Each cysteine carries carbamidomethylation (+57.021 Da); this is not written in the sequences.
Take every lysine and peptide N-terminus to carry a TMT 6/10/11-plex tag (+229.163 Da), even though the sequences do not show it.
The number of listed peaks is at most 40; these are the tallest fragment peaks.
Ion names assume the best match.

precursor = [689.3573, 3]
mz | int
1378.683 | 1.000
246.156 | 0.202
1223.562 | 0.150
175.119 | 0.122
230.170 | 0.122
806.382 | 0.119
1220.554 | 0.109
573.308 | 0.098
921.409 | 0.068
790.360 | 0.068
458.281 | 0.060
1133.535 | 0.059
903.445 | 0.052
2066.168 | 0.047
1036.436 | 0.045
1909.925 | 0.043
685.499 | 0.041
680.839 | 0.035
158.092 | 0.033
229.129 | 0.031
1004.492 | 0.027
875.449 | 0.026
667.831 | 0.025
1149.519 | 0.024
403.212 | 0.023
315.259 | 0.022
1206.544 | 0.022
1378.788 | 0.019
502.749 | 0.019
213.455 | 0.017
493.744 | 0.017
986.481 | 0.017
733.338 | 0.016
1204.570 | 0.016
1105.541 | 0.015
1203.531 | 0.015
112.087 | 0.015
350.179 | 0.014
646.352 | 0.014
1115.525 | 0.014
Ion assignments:
- y1 +R, 175.119
- y3 +PM, 403.212
- y1-NH3, 158.092
- immonium R-NH3, 112.087
- whole tag, 230.170
Proposed sequence: KVWCTTNEGEPMR, probability 0.60 or anything else, probability 0.40

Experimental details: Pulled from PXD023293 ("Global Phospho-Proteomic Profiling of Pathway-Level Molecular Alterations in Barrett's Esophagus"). Species of origin: Homo sapiens. Conditions of this sample: material: esophageal biopsy; multiplexed: Barrett's esophagus, paired adjacent normal and non-Barrett's control biopsies. The proteins were cleaved with trypsin. Instrument = Q Exactive HF-X. Fragments with a clear isotope pattern were recalculated as singly charged ions.